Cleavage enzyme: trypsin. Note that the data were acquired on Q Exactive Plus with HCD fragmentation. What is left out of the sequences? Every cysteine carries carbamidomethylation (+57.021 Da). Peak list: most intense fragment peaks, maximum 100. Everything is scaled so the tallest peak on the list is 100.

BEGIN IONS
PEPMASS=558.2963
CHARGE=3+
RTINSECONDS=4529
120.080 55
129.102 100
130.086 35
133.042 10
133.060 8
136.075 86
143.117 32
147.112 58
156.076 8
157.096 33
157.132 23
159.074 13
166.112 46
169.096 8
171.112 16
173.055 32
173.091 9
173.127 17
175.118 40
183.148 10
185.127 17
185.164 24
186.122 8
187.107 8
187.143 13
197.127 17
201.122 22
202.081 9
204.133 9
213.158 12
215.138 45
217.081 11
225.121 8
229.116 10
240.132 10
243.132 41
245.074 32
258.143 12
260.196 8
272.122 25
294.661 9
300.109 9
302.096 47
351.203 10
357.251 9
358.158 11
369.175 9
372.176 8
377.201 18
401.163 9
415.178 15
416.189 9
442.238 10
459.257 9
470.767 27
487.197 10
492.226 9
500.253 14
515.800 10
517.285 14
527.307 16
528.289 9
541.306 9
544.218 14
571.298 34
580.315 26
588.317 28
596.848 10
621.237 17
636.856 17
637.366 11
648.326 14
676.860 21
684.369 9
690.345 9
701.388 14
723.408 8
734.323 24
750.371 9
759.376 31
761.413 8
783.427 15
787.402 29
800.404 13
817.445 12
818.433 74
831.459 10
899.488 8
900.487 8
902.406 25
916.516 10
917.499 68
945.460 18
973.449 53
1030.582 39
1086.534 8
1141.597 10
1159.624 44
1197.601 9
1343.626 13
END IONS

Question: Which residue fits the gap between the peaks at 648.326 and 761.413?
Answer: Peak-to-peak difference 113.087; matches leucine or isoleucine (L/I), residue mass 113.084.

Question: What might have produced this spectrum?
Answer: {"VGDEIEIVGIRDTQ[Deamidated]K": 0.98}

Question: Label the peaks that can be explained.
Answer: 129.102 -> a2, 130.086 -> y1-NH3, 147.112 -> y1, 157.096 -> b2, 258.143 -> y2-H2O, 272.122 -> b3, 302.096 -> GDE internal, 358.158 -> DEI internal, 372.176 -> EIE internal, 377.201 -> y3, 401.163 -> b4, 415.178 -> GDEI internal, 442.238 -> GIRD internal, 459.257 -> y8++, 487.197 -> DEIE internal, 492.226 -> y4, 515.800 -> y9++, 580.315 -> y10++, 636.856 -> y11++, 648.326 -> y5, 750.371 -> y13-NH3++, 761.413 -> y6, 787.402 -> y14++, 818.433 -> y7, 899.488 -> y8-H2O, 900.487 -> y8-H2O iso1, 917.499 -> y8, 1030.582 -> y9, 1159.624 -> y10